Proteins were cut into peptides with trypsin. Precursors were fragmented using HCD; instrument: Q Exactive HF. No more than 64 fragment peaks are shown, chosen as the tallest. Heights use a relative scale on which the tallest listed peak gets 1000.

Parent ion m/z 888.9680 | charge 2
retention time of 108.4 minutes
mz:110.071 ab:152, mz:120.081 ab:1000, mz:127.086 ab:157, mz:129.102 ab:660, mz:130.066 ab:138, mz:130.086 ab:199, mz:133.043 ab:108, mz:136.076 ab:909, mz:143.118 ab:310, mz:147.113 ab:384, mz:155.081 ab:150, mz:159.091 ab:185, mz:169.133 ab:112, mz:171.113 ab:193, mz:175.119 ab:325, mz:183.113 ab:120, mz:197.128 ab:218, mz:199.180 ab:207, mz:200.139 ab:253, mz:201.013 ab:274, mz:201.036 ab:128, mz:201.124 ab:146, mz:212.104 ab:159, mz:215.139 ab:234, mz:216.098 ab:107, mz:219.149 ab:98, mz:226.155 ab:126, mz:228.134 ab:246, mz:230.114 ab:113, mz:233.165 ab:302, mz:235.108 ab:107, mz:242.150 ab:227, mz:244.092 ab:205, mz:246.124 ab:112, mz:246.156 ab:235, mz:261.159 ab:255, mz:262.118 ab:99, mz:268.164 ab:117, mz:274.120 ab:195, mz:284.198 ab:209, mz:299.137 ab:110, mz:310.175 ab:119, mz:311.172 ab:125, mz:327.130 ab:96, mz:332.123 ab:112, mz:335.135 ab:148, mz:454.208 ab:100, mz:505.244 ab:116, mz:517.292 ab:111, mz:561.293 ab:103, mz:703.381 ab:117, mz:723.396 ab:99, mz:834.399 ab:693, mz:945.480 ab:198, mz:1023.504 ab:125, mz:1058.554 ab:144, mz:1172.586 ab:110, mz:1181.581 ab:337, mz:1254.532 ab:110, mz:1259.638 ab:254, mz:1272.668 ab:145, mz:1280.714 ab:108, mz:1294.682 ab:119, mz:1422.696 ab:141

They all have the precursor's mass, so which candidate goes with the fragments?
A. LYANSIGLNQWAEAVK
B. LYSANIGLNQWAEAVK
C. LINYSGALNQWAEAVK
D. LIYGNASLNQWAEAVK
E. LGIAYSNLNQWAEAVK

Which one? E, LGIAYSNLNQWAEAVK.

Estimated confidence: 0.99
Ions assigned:
| m/z | ion |
|---|---|
| 147.11 | y1 |
| 517.29 | y5 |
| 703.38 | y6 |
| 945.48 | y8 |
| 1058.55 | y9 |
| 1172.59 | y10 |
| 1259.64 | y11 |
| 1422.70 | y12 |
| 171.11 | b2 |
| 284.20 | b3 |
| 129.10 | y1-18 |
| 130.09 | y1-17 |
| 143.12 | a2 |
| 242.15 | internal GIA |
| 136.08 | immonium Y |
| 159.09 | immonium W |